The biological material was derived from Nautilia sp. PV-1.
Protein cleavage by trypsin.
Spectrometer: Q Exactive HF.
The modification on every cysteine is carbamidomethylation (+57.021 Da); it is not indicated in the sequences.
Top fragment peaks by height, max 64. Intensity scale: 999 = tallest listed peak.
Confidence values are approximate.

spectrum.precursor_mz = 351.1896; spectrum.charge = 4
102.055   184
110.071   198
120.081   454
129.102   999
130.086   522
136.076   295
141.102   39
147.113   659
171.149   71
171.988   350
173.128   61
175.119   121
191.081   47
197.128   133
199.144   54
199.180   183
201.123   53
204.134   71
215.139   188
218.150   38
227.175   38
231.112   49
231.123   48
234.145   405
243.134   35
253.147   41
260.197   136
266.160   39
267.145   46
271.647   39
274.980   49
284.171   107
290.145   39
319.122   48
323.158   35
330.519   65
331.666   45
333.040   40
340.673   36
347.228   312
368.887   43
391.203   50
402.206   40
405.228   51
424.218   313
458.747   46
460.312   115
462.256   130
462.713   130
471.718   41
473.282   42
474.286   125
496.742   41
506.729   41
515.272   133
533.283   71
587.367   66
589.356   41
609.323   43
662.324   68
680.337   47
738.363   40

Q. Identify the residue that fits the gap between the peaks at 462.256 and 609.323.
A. The gap is 147.067, which matches phenylalanine (F), residue mass 147.068.

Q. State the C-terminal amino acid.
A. It is lysine (K).

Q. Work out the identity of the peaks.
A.
147.113: y_1 +K
260.197: y_2 +L
347.228: y_3 +S
462.256: y_4 +D
609.323: y_5 +F
738.363: y_6 +E
243.134: b_2 +IE
129.102: y_1-H2O
130.086: y_1-NH3
215.139: a_2
102.055: imm E
110.071: imm H
120.081: imm F

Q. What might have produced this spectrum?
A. IEGVKHEFDSLK, confident

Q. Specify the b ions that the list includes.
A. b2.